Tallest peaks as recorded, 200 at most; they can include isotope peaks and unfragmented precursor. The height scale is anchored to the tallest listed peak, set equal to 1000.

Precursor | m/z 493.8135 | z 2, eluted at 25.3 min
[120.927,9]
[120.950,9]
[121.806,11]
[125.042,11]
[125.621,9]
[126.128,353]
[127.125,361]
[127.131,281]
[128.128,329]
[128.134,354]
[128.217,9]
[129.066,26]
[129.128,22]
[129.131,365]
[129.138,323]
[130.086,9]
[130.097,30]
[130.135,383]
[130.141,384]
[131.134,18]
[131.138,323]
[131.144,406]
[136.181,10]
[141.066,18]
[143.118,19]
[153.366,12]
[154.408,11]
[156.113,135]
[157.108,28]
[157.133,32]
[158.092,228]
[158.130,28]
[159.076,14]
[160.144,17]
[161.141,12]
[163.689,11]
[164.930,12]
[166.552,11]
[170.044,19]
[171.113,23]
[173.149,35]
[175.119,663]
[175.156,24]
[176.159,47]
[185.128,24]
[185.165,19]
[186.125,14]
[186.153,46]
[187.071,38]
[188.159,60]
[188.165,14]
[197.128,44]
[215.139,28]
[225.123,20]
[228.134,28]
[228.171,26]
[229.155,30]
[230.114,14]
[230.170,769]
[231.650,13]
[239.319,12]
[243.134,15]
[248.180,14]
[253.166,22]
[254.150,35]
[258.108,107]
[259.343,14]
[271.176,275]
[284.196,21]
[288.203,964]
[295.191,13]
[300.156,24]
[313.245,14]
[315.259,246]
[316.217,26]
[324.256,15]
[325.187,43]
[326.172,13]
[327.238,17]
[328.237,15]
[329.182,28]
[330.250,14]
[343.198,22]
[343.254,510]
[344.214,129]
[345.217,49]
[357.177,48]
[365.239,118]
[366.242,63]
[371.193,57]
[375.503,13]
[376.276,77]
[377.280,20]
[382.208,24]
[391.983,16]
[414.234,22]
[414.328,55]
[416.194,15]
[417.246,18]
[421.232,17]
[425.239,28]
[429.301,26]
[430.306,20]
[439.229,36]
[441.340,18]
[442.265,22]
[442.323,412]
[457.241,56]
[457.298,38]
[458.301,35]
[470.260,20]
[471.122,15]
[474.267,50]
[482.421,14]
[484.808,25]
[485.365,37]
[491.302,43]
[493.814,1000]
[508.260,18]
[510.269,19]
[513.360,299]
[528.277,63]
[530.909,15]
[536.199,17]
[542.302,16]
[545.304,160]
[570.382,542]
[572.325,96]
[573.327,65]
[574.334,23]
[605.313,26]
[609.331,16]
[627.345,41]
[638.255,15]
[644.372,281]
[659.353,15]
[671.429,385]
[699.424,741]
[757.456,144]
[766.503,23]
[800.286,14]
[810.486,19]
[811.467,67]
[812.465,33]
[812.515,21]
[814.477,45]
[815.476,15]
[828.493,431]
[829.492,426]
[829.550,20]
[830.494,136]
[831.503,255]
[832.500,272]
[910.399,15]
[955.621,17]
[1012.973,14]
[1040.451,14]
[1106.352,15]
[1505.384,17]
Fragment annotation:
175.119 y1
288.203 y2
417.246 y3
474.267 y4
545.304 y5
644.372 y6
343.254 b1
442.323 b2
513.360 b3
570.382 b4
699.424 b5
812.515 b6
157.108 y1-H2O
158.092 y1-NH3
271.176 y2-NH3
457.241 y4-NH3
528.277 y5-NH3
627.345 y6-NH3
315.259 a1
414.328 a2
485.365 a3
671.429 a5
484.808 precursor-H2O(2+)
493.814 precursor(2+)
129.066 internal AG
143.118 internal VA-CO
159.076 internal GE-CO
171.113 internal VA
187.071 internal GE
215.139 internal EL-CO
225.123 internal EL-H2O
228.134 internal VAG
243.134 internal EL
258.108 internal AGE
300.156 internal GEL
357.177 internal VAGE
371.193 internal AGEL
230.170 whole tag
126.128 reporter
127.125 reporter
127.131 reporter
128.128 reporter
128.134 reporter
129.128 reporter
129.131 reporter
129.138 reporter
130.135 reporter
130.141 reporter
131.134 reporter
131.138 reporter
131.144 reporter
Call: [+229.1629]-LVAGELR, confident, 99%
Modified residues: a TMT 6/10/11-plex tag on the N-terminus
Formula: C41[13C]4H80N11[15N]O12
Monoisotopic mass: 985.6123 Da
Bond coverage: 6 of 6
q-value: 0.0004
Protein: Immunoglobulin superfamily member 8 (Igsf8, A0A8I6ANQ3)
Location: 286-292
Order not shown by the fragments: none

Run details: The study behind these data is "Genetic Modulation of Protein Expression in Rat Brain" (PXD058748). The biological source of the sample is Rattus norvegicus. Sample conditions: material: whole brain. The enzyme used for digestion was trypsin. Spectra were acquired by HCD fragmentation; the instrument was Orbitrap Fusion.